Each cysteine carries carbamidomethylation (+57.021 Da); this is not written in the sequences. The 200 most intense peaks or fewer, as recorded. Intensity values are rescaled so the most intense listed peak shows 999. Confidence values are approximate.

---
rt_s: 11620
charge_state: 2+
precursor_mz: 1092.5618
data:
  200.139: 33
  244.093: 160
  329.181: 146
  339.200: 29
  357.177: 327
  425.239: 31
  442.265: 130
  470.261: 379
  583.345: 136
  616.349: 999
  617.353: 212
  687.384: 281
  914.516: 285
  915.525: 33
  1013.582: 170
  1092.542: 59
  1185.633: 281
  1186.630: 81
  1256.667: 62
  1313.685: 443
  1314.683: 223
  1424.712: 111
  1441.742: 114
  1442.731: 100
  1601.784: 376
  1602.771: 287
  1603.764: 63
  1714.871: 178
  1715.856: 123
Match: AGDILLCQGAGDVGGLAPQLMK
Estimated confidence: 0.50
Other possibilities: AGDILICQGAGDVGGLAPQLMK (0.50)
Precursor neutral mass: 2183.109 Da
Ion assignments for the leading candidate: 244.09 is b3 | 329.18 is a4 | 339.20 is int. PQL | 357.18 is b4 | 442.27 is a5 | 470.26 is b5 | 583.35 is b6 | 616.35 is y5 | 617.35 is y5 iso1 | 687.38 is y6 | 914.52 is y9 | 915.53 is y9 iso1 | 1013.58 is y10 | 1185.63 is y12 | 1186.63 is y12 iso1 | 1256.67 is y13 | 1313.69 is y14 | 1314.68 is y14 iso1 | 1424.71 is y15-17 | 1441.74 is y15 | 1601.78 is y16 | 1714.87 is y17

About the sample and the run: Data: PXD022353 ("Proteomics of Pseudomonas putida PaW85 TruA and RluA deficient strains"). Sampled organism(s): Pseudomonas putida KT2440. The study asks how loss of the tRNA pseudouridine synthases TruA or RluA changes the proteome of Pseudomonas putida, in relation to an elevated mutation frequency. Wild-type, truA deletion and rluA deletion strains were grown in three independent cultures each to mid-log phase and compared by label-free whole-cell proteomics. Sample conditions: strain: PaW85 (KT2440 isogenic); material: whole cells; genotype: wild type; medium: M9 glucose + casamino acids; time: mid-log phase. Digestion enzyme: trypsin. Data acquired on LTQ Orbitrap XL.